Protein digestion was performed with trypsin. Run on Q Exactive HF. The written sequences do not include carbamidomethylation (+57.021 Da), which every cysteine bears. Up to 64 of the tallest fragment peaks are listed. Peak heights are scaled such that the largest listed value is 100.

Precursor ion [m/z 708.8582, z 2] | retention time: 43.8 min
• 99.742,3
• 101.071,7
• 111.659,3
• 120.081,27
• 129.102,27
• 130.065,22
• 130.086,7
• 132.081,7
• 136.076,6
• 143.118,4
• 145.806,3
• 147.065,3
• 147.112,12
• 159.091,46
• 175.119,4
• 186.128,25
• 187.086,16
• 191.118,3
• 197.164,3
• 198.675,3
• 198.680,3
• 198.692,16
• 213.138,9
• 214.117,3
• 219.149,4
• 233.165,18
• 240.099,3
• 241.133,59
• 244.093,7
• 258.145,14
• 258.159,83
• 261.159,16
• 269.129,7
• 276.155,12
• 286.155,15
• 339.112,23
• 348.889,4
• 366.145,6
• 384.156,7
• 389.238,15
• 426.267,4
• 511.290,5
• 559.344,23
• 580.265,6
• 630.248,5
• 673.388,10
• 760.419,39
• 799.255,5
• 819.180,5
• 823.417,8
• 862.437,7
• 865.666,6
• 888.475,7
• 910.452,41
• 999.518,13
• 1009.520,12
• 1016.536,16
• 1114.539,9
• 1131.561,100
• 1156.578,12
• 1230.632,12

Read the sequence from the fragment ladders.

The 2+ precursor at m/z 708.8582 corresponds to a neutral mass of 1415.702 Da.

y ions read from the C-terminal end; the starting point is water plus a proton (19.018):
y1 147.112: +128.094 = K
y2 276.155: +129.043 = E
y3 389.238: +113.083 = L/I
y5 559.344: +170.106 = a gap that could be A + V, or G + L/I
y6 673.388: +114.044 = N
y7 760.419: +87.031 = S
y8 888.475: +128.056 = Q
y9 1016.536: +128.061 = Q
y10 1131.561: +115.025 = D
y11 1230.632: +99.071 = V
Delta mass, final y ion to intact peptide (MH+): 186.08 = W

These singly charged ions give only part of the sequence: WVDQQSN[170.106 Da]LEK. Leu and Ile weigh the same, so both are written L.

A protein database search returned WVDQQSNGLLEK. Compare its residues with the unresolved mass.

170.106 Da is GL, whose residues add up to 170.106.
Total: 1415.704 Da calculated, 1415.702 Da from the precursor.

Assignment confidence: very strong
Assignments:
147.112: y1
276.155: y2
389.238: y3
559.344: y5
673.388: y6
760.419: y7
888.475: y8
1016.536: y9
1131.561: y10
1230.632: y11
286.155: b2
129.102: y1-H2O
130.086: y1-NH3
258.145: y2-H2O
1114.539: y10-NH3
258.159: a2
244.093: internal DQ
101.071: Q immonium
159.091: W immonium